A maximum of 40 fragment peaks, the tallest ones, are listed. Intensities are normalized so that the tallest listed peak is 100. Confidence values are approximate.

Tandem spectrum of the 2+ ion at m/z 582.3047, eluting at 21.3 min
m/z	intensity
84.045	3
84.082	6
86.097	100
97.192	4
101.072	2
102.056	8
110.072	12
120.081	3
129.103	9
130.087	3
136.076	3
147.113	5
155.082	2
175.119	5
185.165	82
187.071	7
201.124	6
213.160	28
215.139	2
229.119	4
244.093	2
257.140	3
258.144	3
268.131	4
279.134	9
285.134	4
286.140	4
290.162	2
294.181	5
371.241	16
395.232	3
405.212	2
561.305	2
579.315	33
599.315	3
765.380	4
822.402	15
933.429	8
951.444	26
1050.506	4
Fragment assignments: {"147.113": "y1 +K", "294.181": "y2 +F", "395.232": "y3 +T", "579.315": "y5 +PS", "290.162": "y5 2+", "765.380": "y7 +GE", "822.402": "y8 +G", "951.444": "y9 +E", "1050.506": "y10 +V", "213.160": "b2 +IV", "129.103": "y1-H2O", "130.087": "y1-NH3", "561.305": "y5-H2O", "933.429": "y9-H2O", "185.165": "a2", "187.071": "int EG", "201.124": "int VE-CO", "229.119": "int VE", "244.093": "int EGG", "268.131": "int VEG-H2O", "286.140": "int VEG", "84.045": "imm(E-H2O)", "84.082": "imm(K-NH3)", "86.097": "imm(L/I)", "102.056": "imm(E)", "120.081": "imm(F)"}
Rank 1: IVEGGEPSTFK, confident
Elemental formula: C52H82N12O18 | Monoisotopic mass: 1162.5870 Da | Error: +6.7 ppm | Backbone bonds with an ion: 8 of 10 | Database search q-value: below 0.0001 | Residues the ladder does not order: G5-E6, P7-S8

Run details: Peptides were generated by digestion with trypsin. The measurements were made on Q Exactive HF.